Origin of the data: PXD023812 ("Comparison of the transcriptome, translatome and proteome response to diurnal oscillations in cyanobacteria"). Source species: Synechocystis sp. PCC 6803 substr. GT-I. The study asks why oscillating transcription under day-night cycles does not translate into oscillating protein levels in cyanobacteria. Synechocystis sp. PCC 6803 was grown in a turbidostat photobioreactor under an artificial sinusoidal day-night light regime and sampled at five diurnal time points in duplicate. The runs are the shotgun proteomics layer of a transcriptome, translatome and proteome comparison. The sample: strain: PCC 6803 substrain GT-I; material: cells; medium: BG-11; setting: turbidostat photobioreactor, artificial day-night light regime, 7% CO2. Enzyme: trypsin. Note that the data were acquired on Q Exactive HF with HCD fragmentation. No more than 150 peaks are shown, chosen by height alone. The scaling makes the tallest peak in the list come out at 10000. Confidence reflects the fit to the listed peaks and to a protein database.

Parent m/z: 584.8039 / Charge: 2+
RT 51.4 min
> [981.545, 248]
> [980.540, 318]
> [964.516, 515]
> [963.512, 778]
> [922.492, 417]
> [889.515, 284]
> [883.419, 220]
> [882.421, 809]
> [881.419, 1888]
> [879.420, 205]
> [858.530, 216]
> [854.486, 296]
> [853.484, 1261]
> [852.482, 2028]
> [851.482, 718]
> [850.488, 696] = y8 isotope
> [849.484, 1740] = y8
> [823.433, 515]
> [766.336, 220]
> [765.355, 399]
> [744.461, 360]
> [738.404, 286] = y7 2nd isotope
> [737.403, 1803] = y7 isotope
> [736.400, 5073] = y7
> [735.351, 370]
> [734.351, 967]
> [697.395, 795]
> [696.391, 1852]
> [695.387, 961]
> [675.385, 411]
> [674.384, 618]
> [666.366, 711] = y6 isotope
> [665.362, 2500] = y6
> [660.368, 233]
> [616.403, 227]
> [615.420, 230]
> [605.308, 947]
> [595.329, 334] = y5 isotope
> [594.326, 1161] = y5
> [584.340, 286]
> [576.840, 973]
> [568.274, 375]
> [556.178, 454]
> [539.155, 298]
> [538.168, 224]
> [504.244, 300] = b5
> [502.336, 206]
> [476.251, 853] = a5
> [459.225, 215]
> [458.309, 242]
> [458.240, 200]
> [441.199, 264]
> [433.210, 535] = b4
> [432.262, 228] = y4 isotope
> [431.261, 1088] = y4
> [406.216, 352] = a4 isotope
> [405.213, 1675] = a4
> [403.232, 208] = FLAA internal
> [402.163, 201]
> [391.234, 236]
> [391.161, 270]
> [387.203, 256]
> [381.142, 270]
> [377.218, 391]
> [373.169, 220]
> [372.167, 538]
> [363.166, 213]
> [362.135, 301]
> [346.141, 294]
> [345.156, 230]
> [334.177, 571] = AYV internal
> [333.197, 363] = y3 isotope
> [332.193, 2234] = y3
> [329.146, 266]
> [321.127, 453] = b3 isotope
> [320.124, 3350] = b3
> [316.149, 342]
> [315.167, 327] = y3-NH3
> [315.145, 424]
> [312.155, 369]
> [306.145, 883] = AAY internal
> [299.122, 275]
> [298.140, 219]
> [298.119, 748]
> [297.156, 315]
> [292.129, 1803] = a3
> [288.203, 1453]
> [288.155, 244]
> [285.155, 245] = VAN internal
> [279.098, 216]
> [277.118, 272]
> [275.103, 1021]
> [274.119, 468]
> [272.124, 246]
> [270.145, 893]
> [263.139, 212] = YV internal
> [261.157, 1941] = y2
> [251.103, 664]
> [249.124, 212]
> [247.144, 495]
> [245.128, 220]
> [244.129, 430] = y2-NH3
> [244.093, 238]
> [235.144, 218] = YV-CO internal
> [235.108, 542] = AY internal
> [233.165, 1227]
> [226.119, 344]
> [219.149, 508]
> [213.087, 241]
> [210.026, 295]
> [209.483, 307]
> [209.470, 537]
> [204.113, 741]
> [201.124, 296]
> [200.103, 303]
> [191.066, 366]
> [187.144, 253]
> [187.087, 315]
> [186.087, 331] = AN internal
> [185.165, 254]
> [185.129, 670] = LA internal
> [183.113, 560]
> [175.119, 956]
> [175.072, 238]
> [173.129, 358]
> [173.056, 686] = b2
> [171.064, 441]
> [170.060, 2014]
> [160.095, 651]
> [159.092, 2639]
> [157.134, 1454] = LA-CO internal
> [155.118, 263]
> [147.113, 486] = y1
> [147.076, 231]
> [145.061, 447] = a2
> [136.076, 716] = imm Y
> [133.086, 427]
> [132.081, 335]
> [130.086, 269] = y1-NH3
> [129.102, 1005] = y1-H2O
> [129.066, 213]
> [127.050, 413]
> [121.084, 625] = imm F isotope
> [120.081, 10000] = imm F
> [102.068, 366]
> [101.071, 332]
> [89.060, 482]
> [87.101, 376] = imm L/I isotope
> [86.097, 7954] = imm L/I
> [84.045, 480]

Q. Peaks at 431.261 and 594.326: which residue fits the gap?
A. Peak-to-peak difference 163.065; matches tyrosine (Y), residue mass 163.063.

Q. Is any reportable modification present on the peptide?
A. Yes, as follows: deamidation on N1.

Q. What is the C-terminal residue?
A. K, that is, lysine.

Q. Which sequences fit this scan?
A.
  N(deam)GFLAAYVANK: 0.98

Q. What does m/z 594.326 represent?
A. The annotation at m/z 594.326 is y5, which stands for the last 5 residues (YVANK), charge 1+.

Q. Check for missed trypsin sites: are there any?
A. No site was missed.

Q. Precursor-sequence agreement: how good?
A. Taking 584.8035 as the calculated m/z, the error equals +0.7 ppm.